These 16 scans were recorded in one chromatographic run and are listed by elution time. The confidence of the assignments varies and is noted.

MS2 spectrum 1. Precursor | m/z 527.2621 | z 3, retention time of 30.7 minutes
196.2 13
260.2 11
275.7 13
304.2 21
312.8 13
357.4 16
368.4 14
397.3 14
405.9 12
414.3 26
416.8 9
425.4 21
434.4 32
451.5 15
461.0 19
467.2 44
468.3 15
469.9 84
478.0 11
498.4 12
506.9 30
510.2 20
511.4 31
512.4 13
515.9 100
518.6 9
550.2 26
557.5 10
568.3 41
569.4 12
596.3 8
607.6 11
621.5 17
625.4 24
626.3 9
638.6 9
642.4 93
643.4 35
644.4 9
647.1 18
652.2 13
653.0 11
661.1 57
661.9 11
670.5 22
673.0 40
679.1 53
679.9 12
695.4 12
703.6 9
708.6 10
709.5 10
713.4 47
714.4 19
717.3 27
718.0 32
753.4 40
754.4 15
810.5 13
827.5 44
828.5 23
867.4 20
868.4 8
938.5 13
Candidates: {"QID(-18.01)GATGQNAMNHIK": "weak", "QIDGAT(-18.01)GQNAMNHIK": "very weak"}
Same sequence; the site is what is uncertain.
Assignments (top candidate): y2 at 260.2, b7-H2O 2+ at 304.2, y6 2+ at 357.4, y3 at 397.3, y7 2+ at 414.3, b9-H2O 2+ at 425.4, b9 2+ at 434.4, b5 at 467.2, b5 isotope at 468.3, b10 2+ at 469.9, y9 2+ at 506.9, y4 at 511.4, y4 isotope at 512.4, y10 2+ at 557.5, b6 at 568.3, b6 isotope at 569.4, y12 2+ at 621.5, b7 at 625.4, b7 isotope at 626.3, y5 at 642.4, y5 isotope at 643.4, b13 2+ at 661.1, y6-H2O at 695.4, y6 at 713.4, y6 isotope at 714.4, b8 at 753.4, b8 isotope at 754.4, y7-NH3 at 810.5, y7 at 827.5, y7 isotope at 828.5, b9 at 867.4, b9 isotope at 868.4, b10 at 938.5

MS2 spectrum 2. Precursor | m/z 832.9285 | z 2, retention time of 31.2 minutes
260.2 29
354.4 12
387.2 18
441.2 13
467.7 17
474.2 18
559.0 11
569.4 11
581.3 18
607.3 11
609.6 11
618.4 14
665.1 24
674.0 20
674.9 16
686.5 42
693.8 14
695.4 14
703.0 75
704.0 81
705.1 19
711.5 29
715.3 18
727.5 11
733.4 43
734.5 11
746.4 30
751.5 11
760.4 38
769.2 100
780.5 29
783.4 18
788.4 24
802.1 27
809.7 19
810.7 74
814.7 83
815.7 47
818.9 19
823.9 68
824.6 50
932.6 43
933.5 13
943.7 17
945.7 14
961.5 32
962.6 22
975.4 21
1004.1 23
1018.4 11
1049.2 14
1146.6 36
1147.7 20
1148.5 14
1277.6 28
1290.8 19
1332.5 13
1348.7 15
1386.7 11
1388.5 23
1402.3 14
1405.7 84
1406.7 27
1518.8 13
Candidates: {"KDQFK(+57.02)EVTQEDLK": "moderate", "KDQFKE(+57.02)VTQEDLK": "very weak"}
Same sequence; the site is what is uncertain.
Assignments (top candidate): y2 at 260.2, b9 2+ at 581.3, y11 2+ at 711.5, y6 at 733.4, y6 isotope at 734.5, y12 2+ at 769.2, parent-H2O 2+ at 823.9, b7 at 932.6, b7 isotope at 933.5, y8 at 961.5, y8 isotope at 962.6, y9 at 1146.6, y9 isotope at 1147.7, b10 at 1290.8, b11 at 1405.7, b11 isotope at 1406.7, b12 at 1518.8

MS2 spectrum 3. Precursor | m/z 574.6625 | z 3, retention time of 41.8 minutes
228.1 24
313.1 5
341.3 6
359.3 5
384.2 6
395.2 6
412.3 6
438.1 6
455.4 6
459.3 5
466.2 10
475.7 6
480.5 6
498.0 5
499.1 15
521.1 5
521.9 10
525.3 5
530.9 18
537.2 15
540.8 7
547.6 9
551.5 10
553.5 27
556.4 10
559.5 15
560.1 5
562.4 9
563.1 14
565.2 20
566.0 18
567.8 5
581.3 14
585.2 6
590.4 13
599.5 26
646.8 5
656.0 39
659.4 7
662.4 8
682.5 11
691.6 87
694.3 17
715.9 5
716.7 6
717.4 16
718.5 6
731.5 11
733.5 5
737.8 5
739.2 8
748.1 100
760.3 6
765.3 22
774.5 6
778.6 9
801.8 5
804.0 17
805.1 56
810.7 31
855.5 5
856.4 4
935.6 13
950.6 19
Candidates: {"INIAIHTGK(+57.02)PGM(+15.99)VIGK": "weak", "INIAIHTGK(+57.02)P(+15.99)GMVIGK": "very weak"}
Same sequence; the site is what is uncertain.
Assignments (top candidate): b2 at 228.1, a3 at 313.1, b3 at 341.3, b4-NH3 at 395.2, b4 at 412.3, y9 2+ at 480.5, y14 3+ at 499.1, y10-H2O 2+ at 521.9, b5 at 525.3, y10 2+ at 530.9, y15 3+ at 537.2, y5 at 563.1, y11-H2O 2+ at 590.4, y11 2+ at 599.5, y12 2+ at 656.0, b6 at 662.4, y13-H2O 2+ at 682.5, y13 2+ at 691.6, b13-H2O 2+ at 694.3, y7 at 717.4, y7 isotope at 718.5, y14 2+ at 748.1, y15 2+ at 805.1

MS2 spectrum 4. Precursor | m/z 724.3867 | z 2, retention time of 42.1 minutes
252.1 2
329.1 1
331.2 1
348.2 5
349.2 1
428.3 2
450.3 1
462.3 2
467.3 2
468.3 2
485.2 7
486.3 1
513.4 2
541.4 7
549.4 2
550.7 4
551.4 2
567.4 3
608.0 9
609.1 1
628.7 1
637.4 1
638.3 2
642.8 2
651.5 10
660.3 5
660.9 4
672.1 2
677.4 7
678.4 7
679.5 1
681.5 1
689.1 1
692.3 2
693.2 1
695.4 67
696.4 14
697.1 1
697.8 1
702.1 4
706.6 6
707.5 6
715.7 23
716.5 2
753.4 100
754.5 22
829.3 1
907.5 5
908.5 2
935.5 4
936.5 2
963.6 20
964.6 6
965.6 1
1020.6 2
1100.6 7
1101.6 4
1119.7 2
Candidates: {"(+57.02)-RDVLPDPIHNSK": "weak", "RD(+57.02)VLPDPIHNSK": "very weak"}
Same sequence; the site is what is uncertain.
Assignments (top candidate): y3 at 348.2, y4-NH3 at 468.3, y4 at 485.2, y4 isotope at 486.3, b4 at 541.4, b10 2+ at 608.0, b11 2+ at 651.5, y6-H2O at 677.4, y6-NH3 at 678.4, y6-NH3 isotope at 679.5, y6 at 695.4, y6 isotope at 696.4, parent-H2O 2+ at 715.7, b6 at 753.4, b6 isotope at 754.5, y8 at 907.5, y8 isotope at 908.5, b8 at 963.6, b8 isotope at 964.6, b9 at 1100.6

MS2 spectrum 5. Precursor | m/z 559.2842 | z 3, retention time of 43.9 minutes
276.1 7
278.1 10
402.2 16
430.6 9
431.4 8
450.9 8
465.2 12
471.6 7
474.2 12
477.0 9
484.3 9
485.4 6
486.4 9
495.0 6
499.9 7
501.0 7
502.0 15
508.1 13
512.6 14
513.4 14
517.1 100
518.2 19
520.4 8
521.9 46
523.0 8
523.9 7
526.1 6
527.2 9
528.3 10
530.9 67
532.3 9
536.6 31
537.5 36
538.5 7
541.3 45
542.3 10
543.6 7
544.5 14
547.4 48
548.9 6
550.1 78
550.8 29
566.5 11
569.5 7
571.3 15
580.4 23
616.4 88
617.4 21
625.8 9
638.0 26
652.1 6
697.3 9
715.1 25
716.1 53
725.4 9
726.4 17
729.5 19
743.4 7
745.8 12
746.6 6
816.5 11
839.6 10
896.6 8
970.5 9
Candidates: {"(+57.02)-STHKGEYSLVDLNR": "very weak", "STH(+57.02)KGEYSLVDLNR": "very weak", "STHK(+57.02)GEYSLVDLNR": "very weak"}
Same sequence; the site is what is uncertain.
Assignments (top candidate): y3 at 402.2, b7 2+ at 430.6, b8-H2O 2+ at 465.2, b8 2+ at 474.2, y4 at 517.1, y4 isotope at 518.2, b9-H2O 2+ at 521.9, b9 2+ at 530.9, b10-H2O 2+ at 571.3, b10 2+ at 580.4, y5 at 616.4, y5 isotope at 617.4, b11 2+ at 638.0, b6 at 697.3, y12 2+ at 716.1, y6 at 729.5, y7 at 816.5

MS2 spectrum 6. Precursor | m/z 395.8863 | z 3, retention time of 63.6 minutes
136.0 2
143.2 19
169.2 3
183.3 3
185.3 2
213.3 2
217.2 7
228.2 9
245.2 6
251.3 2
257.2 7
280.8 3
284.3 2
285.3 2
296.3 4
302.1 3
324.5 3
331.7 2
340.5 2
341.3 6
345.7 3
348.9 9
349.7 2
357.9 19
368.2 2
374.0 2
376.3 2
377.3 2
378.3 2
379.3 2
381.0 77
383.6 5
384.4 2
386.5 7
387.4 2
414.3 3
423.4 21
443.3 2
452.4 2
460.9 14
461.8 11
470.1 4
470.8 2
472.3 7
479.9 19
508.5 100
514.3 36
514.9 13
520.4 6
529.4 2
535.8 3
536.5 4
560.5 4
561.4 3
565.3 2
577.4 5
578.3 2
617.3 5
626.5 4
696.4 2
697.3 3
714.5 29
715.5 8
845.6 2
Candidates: {"(+57.02)-IGIMPGYIHK": "moderate"}
Assignments: imm Y at 136.0, a1 at 143.2, b2 at 228.2, y2 at 284.3, b3 at 341.3, y6-H2O 2+ at 348.9, y6 2+ at 357.9, y7 2+ at 423.4, b4 at 472.3, y8 2+ at 479.9, y9 2+ at 508.5, b9 2+ at 520.4, y4 at 560.5, y5 at 617.3, b6 at 626.5, y6 at 714.5, y6 isotope at 715.5, y7 at 845.6

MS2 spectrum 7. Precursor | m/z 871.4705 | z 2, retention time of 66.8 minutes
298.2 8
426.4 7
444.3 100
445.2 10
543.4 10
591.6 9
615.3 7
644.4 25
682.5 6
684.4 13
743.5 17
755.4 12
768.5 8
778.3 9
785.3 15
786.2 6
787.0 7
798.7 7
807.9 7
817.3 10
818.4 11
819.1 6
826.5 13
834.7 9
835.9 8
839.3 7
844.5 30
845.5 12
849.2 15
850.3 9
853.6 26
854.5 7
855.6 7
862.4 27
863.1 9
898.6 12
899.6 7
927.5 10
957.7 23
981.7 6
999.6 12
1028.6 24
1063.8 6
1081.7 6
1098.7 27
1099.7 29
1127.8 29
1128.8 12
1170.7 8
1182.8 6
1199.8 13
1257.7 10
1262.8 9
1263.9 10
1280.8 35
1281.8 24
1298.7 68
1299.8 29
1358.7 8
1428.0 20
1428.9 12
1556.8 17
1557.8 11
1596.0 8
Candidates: {"(+57.02)-KEGNEGLLTVTVPAEK": "weak", "K(+57.02)EGNEGLLTVTVPAEK": "very weak"}
Same sequence; the site is what is uncertain.
Assignments (top candidate): b2-NH3 at 298.2, y4-H2O at 426.4, y4 at 444.3, y4 isotope at 445.2, y5 at 543.4, b5 at 615.3, y6 at 644.4, y7 at 743.5, b7-NH3 at 768.5, b15 2+ at 798.7, y8-H2O at 826.5, y8 at 844.5, y8 isotope at 845.5, parent-H2O 2+ at 862.4, b8 at 898.6, b8 isotope at 899.6, y9 at 957.7, b9-H2O at 981.7, b9 at 999.6, b10-NH3 at 1081.7, b10 at 1098.7, y11 at 1127.8, y11 isotope at 1128.8, b11 at 1199.8, b12-H2O at 1280.8, b12-H2O isotope at 1281.8, b12 at 1298.7, b12 isotope at 1299.8, y14 at 1428.0, y14 isotope at 1428.9, y15 at 1556.8, y15 isotope at 1557.8, b15 at 1596.0

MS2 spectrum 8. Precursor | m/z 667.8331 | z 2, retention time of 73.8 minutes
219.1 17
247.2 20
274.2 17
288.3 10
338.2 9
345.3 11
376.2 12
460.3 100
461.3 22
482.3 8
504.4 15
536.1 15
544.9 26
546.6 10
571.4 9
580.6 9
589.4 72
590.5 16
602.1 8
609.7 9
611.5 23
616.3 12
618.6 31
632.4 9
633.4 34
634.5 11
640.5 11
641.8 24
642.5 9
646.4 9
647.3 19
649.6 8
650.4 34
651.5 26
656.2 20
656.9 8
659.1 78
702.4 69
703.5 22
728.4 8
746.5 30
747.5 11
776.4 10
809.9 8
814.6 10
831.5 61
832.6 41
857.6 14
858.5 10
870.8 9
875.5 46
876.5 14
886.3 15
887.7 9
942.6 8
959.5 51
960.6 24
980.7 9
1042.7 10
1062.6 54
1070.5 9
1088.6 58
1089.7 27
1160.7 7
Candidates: {"VFEQELEN(+0.98)GLR": "very strong"}
Assignments: a2 at 219.1, b2 at 247.2, y2 at 288.3, y3 at 345.3, b3 at 376.2, y4 at 460.3, y4 isotope at 461.3, b4 at 504.4, y9 2+ at 544.9, y5 at 589.4, y5 isotope at 590.5, b5-NH3 at 616.3, y10 2+ at 618.6, b5 at 633.4, b5 isotope at 634.5, parent-H2O 2+ at 659.1, y6 at 702.4, y6 isotope at 703.5, b6-H2O at 728.4, b6 at 746.5, b6 isotope at 747.5, y7 at 831.5, y7 isotope at 832.6, b7-H2O at 857.6, b7-H2O isotope at 858.5, b7 at 875.5, b7 isotope at 876.5, y8 at 959.5, y8 isotope at 960.6, y9 at 1088.6, y9 isotope at 1089.7, b10 at 1160.7

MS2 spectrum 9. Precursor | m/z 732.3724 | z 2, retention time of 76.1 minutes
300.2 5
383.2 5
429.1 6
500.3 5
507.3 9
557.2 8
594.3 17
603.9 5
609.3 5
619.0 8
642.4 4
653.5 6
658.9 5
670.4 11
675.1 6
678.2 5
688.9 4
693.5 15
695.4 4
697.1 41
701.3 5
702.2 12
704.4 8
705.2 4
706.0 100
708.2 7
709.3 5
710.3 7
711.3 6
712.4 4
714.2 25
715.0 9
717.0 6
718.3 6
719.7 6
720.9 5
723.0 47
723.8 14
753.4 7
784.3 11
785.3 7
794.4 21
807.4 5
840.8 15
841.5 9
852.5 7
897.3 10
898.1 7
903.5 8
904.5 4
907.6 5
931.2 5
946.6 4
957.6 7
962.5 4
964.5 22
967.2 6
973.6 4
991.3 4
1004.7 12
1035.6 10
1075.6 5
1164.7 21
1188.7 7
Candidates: {"(+57.02)-LEEAGLTVSSLC(+57.02)K": "weak", "LE(+57.02)EAGLTVSSLC(+57.02)K": "very weak"}
Same sequence; the site is what is uncertain.
Assignments (top candidate): b2 at 300.2, b3 at 429.1, b4 at 500.3, y4 at 507.3, b5 at 557.2, y5 at 594.3, a6 at 642.4, b6 at 670.4, y6 at 693.5, parent-H2O 2+ at 723.0, b7-H2O at 753.4, y7 at 794.4, b8-H2O at 852.5, y8 at 907.6, b9 at 957.6, y9 at 964.5, y10 at 1035.6, y11 at 1164.7

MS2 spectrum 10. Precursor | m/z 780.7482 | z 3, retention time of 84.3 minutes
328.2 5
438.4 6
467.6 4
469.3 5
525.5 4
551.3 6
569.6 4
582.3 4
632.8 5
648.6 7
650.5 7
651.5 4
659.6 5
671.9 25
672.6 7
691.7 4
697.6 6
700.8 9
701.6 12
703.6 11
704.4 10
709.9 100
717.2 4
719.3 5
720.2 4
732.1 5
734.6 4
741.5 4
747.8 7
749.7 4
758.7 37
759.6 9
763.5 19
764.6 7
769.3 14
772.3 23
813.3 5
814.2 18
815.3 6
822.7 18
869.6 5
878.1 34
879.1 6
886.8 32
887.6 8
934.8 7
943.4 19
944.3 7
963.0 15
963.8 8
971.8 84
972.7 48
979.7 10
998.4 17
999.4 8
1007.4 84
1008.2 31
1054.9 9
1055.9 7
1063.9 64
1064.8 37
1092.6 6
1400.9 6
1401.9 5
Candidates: {"TLLAGLQQN(+0.98)HTLDFQEQVRK": "moderate", "TLLAGLQQ(+0.98)NHTLDFQEQVRK": "very weak", "TLLAGLQQNHTLDFQ(+0.98)EQVRK": "very weak"}
Same sequence; the site is what is uncertain.
Assignments (top candidate): b3 at 328.2, b5-H2O at 438.4, b6-H2O at 551.3, y5 at 659.6, y17 3+ at 671.9, y11 2+ at 700.8, b13 2+ or y18-H2O 3+ at 703.6, y18 3+ at 709.9, y12 2+ at 758.7, y6-H2O or b14-NH3 2+ at 769.3, y13 2+ at 822.7, y14 2+ at 886.8, y15 2+ at 943.4, y16-NH3 2+ or y16-H2O 2+ at 963.0, y16 2+ at 971.8, y17-H2O 2+ or y17-NH3 2+ at 998.4, y17 2+ at 1007.4, y18-H2O 2+ or y18-NH3 2+ at 1054.9, y18 2+ at 1063.9, y11 at 1400.9, y11 isotope at 1401.9

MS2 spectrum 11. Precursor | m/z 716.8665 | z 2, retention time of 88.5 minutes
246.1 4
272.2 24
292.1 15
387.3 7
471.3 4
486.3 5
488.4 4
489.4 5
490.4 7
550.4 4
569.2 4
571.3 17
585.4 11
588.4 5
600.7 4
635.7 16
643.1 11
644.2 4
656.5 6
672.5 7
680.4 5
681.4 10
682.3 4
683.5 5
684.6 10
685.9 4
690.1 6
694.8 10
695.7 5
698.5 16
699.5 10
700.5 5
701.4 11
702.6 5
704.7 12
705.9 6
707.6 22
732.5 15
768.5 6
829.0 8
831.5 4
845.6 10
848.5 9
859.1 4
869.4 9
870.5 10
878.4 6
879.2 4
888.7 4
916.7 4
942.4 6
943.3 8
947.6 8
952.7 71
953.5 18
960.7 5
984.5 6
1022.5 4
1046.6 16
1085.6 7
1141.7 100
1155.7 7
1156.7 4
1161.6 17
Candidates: {"(+57.02)-SM(+15.99)PQALFVVDPR": "strong"}
Assignments: y2 at 272.2, b2 at 292.1, y3 at 387.3, y4 at 486.3, a4 at 489.4, b5-NH3 at 571.3, y5 at 585.4, b5 at 588.4, b6-H2O at 683.5, b6 at 701.4, b6 isotope at 702.6, y6 at 732.5, b7-NH3 at 831.5, y7 at 845.6, b7 at 848.5, y8 at 916.7, b8 at 947.6, b9 at 1046.6, y10 at 1141.7, b10 at 1161.6

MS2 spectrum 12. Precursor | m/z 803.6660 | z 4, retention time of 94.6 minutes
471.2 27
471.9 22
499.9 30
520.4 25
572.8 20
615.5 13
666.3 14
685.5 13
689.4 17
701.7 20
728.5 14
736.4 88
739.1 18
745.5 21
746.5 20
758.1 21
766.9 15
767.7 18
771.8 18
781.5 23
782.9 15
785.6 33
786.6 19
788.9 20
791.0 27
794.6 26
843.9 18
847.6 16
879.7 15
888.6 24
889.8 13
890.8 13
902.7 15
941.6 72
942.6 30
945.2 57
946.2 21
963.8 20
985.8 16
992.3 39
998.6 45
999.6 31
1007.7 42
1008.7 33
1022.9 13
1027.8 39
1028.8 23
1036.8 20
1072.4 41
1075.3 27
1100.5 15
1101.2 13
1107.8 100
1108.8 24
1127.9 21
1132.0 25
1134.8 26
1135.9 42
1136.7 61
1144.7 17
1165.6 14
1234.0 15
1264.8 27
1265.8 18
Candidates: unknown

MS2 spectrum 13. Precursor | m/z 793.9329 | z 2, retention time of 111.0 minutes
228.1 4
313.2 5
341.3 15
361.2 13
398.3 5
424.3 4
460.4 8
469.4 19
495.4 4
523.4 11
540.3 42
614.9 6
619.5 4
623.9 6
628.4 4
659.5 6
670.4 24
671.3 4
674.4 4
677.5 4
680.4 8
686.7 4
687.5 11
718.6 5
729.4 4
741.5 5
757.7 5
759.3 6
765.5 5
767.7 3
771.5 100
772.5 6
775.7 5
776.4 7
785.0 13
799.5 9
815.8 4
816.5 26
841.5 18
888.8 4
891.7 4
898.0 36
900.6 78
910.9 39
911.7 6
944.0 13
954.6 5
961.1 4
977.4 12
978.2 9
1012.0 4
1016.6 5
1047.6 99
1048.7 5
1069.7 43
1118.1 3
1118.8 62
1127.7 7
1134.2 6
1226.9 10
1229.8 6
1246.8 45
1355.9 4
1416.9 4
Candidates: {"(+57.02)-LGIQAFEPTLVEGR": "strong"}
Assignments: b2 at 228.1, a3 at 313.2, b3 at 341.3, y3 at 361.2, y4 at 460.4, b4 at 469.4, b5-NH3 at 523.4, b5 at 540.3, y11 2+ at 623.9, a6 at 659.5, b6-NH3 at 670.4, b6-NH3 isotope at 671.3, y6 at 674.4, y12 2+ at 680.4, b6 at 687.5, y7 at 771.5, y7 isotope at 772.5, parent-H2O 2+ at 785.0, b7-NH3 at 799.5, b7 at 816.5, y8 at 900.6, y9 at 1047.6, y9 isotope at 1048.7, y10 at 1118.8, b10 at 1127.7, b11 at 1226.9, y11 at 1246.8, b12 at 1355.9, y13 at 1416.9

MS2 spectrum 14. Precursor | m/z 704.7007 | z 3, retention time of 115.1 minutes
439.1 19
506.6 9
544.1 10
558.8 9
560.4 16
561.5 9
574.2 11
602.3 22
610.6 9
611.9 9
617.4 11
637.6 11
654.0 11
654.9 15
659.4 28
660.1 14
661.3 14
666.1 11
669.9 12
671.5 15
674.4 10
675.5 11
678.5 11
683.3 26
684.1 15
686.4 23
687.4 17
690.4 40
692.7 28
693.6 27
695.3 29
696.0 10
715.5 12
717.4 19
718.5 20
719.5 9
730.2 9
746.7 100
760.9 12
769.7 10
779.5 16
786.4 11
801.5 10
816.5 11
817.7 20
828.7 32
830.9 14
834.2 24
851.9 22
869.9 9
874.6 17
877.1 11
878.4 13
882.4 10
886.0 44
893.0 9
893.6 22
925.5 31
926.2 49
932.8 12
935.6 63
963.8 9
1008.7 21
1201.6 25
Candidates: {"ELVDYLADK(+57.02)DFSVNVISK": "weak", "ELVDYLAD(+57.02)KDFSVNVISK": "very weak", "ELVDYLADKD(+57.02)FSVNVISK": "very weak"}
Same sequence; the site is what is uncertain.
Assignments (top candidate): y5 at 560.4, b10 2+ at 610.6, y11 2+ at 654.9, y6 at 659.4, y12 2+ at 690.4, b6-H2O at 715.5, y7 at 746.7, y14 2+ at 828.7, b14 2+ at 834.2, y15 2+ at 886.0, y8 at 893.6, y16 2+ at 935.6, y9 at 1008.7

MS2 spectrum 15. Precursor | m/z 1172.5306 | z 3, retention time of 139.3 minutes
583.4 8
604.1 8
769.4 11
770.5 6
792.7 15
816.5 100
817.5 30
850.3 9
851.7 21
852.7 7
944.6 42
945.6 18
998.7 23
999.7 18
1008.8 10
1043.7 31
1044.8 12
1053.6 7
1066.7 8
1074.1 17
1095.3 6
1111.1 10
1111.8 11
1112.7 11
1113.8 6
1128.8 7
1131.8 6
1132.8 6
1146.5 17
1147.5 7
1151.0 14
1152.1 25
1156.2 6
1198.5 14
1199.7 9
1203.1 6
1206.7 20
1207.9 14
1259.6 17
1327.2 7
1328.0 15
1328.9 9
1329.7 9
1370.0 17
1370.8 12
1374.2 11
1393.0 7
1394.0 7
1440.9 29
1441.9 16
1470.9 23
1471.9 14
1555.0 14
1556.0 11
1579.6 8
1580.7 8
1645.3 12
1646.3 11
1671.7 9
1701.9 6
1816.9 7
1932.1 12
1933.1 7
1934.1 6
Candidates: {"M(+15.99)PMPQ(-17.03)WGGDLSELNFDDITYYVKPSEQAER": "very weak", "MPM(+15.99)PQ(-17.03)WGGDLSELNFDDITYYVKPSEQAER": "very weak", "M(+15.99)PMPQWGGDLSELN(-17.03)FDDITYYVKPSEQAER": "very weak", "MPMPQ(-17.03)W(+15.99)GGDLSELNFDDITYYVKPSEQAER": "very weak"}
Same sequence; the site is what is uncertain.
Assignments (top candidate): y10 2+ at 604.1, y13 2+ at 792.7, y7 at 816.5, y7 isotope at 817.5, y14 2+ at 850.3, y8 at 944.6, y8 isotope at 945.6, y9 at 1043.7, y9 isotope at 1044.8, b19 2+ at 1074.1, b10 at 1112.7, b10 isotope at 1113.8, y10 at 1206.7, y21 2+ at 1259.6, y11 at 1370.0, y12 at 1470.9, y12 isotope at 1471.9

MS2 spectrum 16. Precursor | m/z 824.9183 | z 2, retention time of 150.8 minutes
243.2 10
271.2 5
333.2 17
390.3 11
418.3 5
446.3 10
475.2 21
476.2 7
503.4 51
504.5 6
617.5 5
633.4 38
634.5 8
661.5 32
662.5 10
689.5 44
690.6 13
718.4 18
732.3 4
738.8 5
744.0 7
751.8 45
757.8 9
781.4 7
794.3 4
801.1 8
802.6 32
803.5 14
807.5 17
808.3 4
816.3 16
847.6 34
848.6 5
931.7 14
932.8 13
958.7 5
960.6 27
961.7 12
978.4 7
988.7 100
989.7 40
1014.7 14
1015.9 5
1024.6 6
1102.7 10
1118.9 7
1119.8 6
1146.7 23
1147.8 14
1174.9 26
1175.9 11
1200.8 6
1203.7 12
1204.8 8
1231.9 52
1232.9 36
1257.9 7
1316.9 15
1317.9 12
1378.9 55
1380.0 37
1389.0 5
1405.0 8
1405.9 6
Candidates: {"(+26.02)-FPFGWGELWGIASR": "strong"}
Assignments: a2 at 243.2, b2 at 271.2, y3 at 333.2, a3 at 390.3, b3 at 418.3, y4 at 446.3, b4 at 475.2, b4 isotope at 476.2, y5 at 503.4, y5 isotope at 504.5, a5 at 633.4, b5 at 661.5, b5 isotope at 662.5, y6 at 689.5, b6 at 718.4, y13 2+ at 738.8, y7 at 802.6, y7 isotope at 803.5, parent-H2O 2+ at 816.3, b7 at 847.6, b7 isotope at 848.6, y8 at 931.7, b8 at 960.6, b8 isotope at 961.7, y9 at 988.7, y9 isotope at 989.7, b9 at 1146.7, b9 isotope at 1147.8, y10 at 1174.9, y10 isotope at 1175.9, b10 at 1203.7, b10 isotope at 1204.8, y11 at 1231.9, y11 isotope at 1232.9, b11 at 1316.9, b11 isotope at 1317.9, y12 at 1378.9, y12 isotope at 1380.0

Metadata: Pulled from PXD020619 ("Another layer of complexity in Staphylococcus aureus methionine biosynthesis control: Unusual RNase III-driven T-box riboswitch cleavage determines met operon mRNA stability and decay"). Material from Staphylococcus aureus subsp. aureus str. Newman was analysed. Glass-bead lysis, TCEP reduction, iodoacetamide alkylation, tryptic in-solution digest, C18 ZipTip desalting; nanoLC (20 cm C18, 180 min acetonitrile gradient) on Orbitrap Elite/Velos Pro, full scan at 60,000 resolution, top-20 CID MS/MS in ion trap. Recorded for this sample: strain: Newman; material: cells; medium: chemically defined medium without methionine; treatment: methionine addition after methionine deprivation; dose: 10 mM methionine; time: 60 min after methionine addition; method: Orbitrap Elite, label-free. enzyme=trypsin. Tandem mass spectra were obtained by CID. The fragment scans are low resolution (about ±0.5 m/z).